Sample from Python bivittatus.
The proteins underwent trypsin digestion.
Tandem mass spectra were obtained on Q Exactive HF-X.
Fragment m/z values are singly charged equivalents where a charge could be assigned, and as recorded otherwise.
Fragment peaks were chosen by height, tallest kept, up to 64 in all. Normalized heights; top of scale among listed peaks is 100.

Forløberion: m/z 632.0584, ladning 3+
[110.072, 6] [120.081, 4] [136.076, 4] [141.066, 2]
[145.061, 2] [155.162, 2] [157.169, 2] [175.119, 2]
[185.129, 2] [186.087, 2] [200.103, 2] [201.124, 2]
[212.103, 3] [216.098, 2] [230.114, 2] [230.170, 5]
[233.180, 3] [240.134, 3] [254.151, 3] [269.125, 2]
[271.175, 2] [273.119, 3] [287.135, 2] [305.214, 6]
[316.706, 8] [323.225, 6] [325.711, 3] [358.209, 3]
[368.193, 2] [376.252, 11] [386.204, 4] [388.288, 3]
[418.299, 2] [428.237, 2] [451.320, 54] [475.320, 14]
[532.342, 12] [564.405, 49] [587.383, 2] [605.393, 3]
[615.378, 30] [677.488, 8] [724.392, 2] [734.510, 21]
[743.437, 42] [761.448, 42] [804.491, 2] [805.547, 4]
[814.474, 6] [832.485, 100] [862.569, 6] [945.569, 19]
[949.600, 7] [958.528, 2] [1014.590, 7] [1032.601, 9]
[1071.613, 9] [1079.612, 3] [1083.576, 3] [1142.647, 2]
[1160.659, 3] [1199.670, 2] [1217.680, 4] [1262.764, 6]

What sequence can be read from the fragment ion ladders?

The uncharged mass of the precursor at m/z 632.0584 (3+) is 1893.153 Da.

y ions: C-terminus first, starting mass water plus a proton (19.018):
y1 451.320: +432.302 = K(+304.21)
y2 564.405: +113.085 = L/I
y3 677.488: +113.083 = L/I
y4 734.510: +57.022 = G
y5 805.547: +71.037 = A
y6 862.569: +57.022 = G
y7 949.600: +87.031 = S
Remainder from the last y ion to MH+: 944.56 = a gap of unknown composition

b series read N-terminus first; origin at a proton (1.007):
b1 376.252: +375.245 = A with the terminal +304.21
b2 475.320: +99.068 = V
b3 532.342: +57.022 = G
b5 761.448: +229.106 = a gap that could be Q + T
b6 832.485: +71.037 = A
b7 945.569: +113.084 = L/I
b8 1032.601: +87.032 = S
b? 1160.659: +128.058 = a gap that could be Q, or A + G
b? 1217.680: +57.021 = G
What remains between the final b ion and the whole peptide (MH+, less water)? 658.47 = a gap of unknown composition

Putting the steps together: [TMTpro]-AVG[229.106]ALSGAGLLK[TMTpro]. This is not a full sequence. L is written for L/I.

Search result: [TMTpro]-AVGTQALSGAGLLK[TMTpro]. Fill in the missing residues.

TQ accounts for the 229.106 gap (calc. 229.106).
The peptide's calculated mass is 1893.154 Da.

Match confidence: 99%
Assignments: int SG (145.061), int AL (185.129), int GAG (186.087), int QA (200.103), int LS (201.124), int TQ-18 (212.103), int SGA (216.098), int TQ (230.114), int GTQ-18 (269.125), int SGAG (273.119), int GTQ (287.135), intact tag (305.214), b1 (376.252), int VGTQ (386.204), y1 (451.320), b2 (475.320), b3 (532.342), y2 (564.405), b4-18 (615.378), y3 (677.488), y4 (734.510), b5-18 (743.437), b5 (761.448), a6 (804.491), y5 (805.547), b6-18 (814.474), b6 (832.485), y6 (862.569), b7 (945.569), y7 (949.600), b8-18 (1014.590), b8 (1032.601), b9-18 (1071.613), b10-18 (1142.647), b10 (1160.659), b11-18 (1199.670), b11 (1217.680)